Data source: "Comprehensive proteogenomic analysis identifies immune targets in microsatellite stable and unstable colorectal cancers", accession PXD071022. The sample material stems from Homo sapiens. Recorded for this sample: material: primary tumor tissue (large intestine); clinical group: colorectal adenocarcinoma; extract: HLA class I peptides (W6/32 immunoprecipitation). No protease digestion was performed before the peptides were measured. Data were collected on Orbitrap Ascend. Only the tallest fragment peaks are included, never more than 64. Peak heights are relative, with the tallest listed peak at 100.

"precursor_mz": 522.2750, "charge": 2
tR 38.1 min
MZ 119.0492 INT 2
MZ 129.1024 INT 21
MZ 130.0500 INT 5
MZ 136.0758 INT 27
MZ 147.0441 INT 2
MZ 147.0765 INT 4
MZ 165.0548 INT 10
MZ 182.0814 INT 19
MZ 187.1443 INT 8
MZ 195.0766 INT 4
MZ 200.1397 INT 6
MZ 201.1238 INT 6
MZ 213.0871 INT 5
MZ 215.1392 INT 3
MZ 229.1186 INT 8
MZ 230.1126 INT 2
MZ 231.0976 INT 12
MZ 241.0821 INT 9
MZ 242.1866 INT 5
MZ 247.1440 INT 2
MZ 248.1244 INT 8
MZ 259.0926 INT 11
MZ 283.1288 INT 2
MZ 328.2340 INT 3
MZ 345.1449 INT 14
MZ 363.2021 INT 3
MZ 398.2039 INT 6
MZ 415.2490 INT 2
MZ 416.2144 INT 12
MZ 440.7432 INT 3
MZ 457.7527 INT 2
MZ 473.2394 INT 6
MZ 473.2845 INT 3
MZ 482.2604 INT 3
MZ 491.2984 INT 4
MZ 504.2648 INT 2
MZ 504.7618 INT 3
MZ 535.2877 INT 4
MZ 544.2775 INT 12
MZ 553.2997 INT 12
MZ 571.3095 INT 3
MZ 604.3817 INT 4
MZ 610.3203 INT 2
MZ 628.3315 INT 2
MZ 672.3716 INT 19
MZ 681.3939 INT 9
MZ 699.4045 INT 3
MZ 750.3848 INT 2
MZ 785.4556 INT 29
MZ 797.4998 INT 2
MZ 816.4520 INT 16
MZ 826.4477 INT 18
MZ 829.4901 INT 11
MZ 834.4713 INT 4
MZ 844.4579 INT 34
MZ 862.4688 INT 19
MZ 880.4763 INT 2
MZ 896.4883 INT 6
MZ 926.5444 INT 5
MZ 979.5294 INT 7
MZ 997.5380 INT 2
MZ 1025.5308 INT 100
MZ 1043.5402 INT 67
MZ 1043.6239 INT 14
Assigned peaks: imm. Y (136.08), y1 (182.08), a2 (231.10), b2-18 (241.08), b2 (259.09), internal KAK (328.23), y2 (345.14), internal AKY (363.20), y7^2 (457.75), y3 (473.24), b4-18 (482.26), internal KAKY (491.30), y4 (544.28), b5-18 (553.30), b5 (571.31), y5 (672.37), b6-18 (681.39), b6 (699.40), y6 (785.46), a7 (834.47), b7-18 (844.46), b7 (862.47), y7-18 (896.49), precursor (1043.54)
Best match: EELKAKYY
Assignment confidence: almost certain, 99%
Chemical formula: C49H74N10O15
Calculated monoisotopic mass: 1042.5335 Da
Explained intensity: 50%
Protein: Guanylate-binding protein 5 (GBP5, Q96PP8)
Protein's organism: Homo sapiens
Stretches of unproven order: none